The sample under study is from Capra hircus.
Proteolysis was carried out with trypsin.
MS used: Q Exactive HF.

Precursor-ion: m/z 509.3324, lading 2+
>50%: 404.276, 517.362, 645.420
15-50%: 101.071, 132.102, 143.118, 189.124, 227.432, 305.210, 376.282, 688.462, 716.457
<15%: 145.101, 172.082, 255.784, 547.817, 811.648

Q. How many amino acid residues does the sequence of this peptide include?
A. 7 residues long.

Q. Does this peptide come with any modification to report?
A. Yes, as follows: an iTRAQ 8-plex tag on the N-terminus.

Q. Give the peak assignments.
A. 101.071 [Imm-Q] | 132.102 [y1] | 189.124 [y2] | 305.210 [tag ion] | 376.282 [a1] | 404.276 [b1] | 517.362 [b2] | 645.420 [b3] | 688.462 [a4] | 716.457 [b4]

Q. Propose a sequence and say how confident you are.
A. (+304.21)-VLQAIGI
How sure: high, 99%

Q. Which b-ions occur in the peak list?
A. b1, b2, b3 and b4.

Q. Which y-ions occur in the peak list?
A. y1 and y2.